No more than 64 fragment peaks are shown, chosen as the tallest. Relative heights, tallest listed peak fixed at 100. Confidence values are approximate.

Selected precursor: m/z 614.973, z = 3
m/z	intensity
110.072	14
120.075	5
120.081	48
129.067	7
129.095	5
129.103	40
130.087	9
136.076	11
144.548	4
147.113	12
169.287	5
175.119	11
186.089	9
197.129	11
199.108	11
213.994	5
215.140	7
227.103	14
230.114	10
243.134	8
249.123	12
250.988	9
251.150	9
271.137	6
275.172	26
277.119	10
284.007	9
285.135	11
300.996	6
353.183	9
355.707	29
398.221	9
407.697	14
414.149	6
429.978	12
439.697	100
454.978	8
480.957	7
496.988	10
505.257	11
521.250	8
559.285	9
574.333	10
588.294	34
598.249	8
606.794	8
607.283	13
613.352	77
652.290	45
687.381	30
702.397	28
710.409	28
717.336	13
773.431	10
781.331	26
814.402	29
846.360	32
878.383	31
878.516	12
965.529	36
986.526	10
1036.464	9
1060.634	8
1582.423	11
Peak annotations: 175.119 is y1; 521.250 is y4; 652.290 is y5; 781.331 is y6; 878.383 is y7; 439.697 is y7²⁺; 1036.464 is y9; 613.352 is b5; 710.409 is b6; 355.707 is b6²⁺; 965.529 is b9; 588.294 is y5-CH4SO; 717.336 is y6-CH4SO; 407.697 is y7-CH4SO²⁺; 353.183 is internal PPAS
Ranking:
1. KLEEIPPASPEMAQM(+15.99)R [leaning, 75%]
2. KLEEIPPASPEM(+15.99)AQMR [doubtful, 25%]
The peaks do not settle the modification site.

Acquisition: Species of origin: Homo sapiens. enzyme=trypsin. Acquired with HCD fragmentation.